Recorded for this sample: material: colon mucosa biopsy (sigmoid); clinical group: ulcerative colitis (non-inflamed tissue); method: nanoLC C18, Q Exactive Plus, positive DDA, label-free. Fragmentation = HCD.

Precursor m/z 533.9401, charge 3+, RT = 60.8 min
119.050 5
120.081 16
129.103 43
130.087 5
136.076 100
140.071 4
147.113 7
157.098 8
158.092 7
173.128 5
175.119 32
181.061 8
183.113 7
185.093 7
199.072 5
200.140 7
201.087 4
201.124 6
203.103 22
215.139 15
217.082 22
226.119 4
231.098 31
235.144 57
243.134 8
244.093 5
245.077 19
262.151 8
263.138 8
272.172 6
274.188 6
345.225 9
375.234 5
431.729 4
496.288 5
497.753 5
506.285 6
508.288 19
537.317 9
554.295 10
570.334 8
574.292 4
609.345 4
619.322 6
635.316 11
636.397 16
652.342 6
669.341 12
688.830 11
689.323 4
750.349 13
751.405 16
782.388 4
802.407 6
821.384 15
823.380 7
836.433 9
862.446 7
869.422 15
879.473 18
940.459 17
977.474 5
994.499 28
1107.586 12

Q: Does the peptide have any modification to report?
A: None to report.

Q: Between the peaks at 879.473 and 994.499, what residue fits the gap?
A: The distance between the peaks is 115.026, which fits the residue mass of aspartate (D), 115.027.

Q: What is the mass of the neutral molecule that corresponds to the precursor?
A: It is 1598.798 Da, since (m/z − 1.00728) × 3 gives that value.

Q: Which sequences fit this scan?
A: YVTEIDQDKYAVR, 99%

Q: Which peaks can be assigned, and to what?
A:
136.076  imm Y
235.144  a2
175.119  y1
231.098  internal TE
994.499  y8
203.103  internal TE-CO
508.288  y4
879.473  y7
751.405  y6
215.139  internal EI-CO
669.341  y11(2+)
1107.586  y9
554.295  y9(2+)
345.225  y3
263.138  b2
243.134  internal EI
183.113  internal VT-H2O
158.092  y1-NH3
862.446  y7-NH3
274.188  y2
201.124  internal VT
173.128  internal VT-CO
244.093  internal DQ
497.753  y8(2+)
977.474  y8-NH3
431.729  y7-NH3(2+)